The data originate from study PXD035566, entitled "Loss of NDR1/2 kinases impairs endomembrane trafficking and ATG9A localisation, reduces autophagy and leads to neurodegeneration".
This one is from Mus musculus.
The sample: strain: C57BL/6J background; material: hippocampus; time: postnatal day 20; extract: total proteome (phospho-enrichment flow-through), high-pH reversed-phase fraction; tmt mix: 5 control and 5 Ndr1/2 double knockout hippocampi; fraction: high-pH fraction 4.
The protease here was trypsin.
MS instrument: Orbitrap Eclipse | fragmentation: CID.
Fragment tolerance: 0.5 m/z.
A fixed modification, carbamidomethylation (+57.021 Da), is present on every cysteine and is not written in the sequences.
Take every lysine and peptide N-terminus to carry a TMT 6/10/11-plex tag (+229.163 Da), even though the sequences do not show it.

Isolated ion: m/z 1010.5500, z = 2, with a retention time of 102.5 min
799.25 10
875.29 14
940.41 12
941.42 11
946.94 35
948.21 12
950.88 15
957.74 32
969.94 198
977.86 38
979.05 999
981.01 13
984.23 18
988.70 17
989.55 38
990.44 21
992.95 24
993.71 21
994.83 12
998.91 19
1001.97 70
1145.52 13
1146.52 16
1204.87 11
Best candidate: QEESITVQTM[Oxidation]INILR, 60%
Fragment assignments: none made